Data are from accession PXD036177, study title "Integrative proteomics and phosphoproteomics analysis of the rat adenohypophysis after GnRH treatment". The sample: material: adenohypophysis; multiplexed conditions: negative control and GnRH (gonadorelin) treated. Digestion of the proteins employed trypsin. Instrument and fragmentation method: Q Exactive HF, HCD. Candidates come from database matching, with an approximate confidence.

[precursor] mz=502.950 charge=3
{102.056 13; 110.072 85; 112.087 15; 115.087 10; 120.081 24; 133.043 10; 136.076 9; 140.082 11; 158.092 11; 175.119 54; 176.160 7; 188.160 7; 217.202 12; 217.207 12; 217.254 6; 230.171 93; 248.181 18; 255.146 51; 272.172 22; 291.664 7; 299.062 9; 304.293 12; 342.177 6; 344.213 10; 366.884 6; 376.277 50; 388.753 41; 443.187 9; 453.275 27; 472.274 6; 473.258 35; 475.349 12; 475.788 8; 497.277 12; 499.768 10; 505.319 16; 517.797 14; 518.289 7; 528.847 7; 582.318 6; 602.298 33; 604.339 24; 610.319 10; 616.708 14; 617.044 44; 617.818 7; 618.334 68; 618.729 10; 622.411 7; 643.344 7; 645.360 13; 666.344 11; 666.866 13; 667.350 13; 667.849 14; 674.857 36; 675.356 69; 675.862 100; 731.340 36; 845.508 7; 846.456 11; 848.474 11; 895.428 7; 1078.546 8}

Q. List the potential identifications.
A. (tmt)-NEEEFK(tmt)PR
Assignment confidence: 0.99

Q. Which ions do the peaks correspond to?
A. {"175.119": "y1", "272.172": "y2", "388.753": "y4²⁺", "453.275": "y5²⁺", "517.797": "y6²⁺", "582.318": "y7²⁺", "344.213": "b1", "473.258": "b2", "602.298": "b3", "731.340": "b4", "618.334": "b6²⁺", "666.866": "b7²⁺", "158.092": "y1-NH3", "255.146": "y2-NH3", "497.277": "precursor-NH3³⁺", "102.056": "E immonium", "112.087": "R-NH3 immonium", "120.081": "F immonium", "230.171": "whole tag"}

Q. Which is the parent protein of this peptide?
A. Interferon-gamma-inducible GTPase Ifgga1 protein (RGD1309362, Q4V797), residues 190 to 197.

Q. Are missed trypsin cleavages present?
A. Zero missed sites.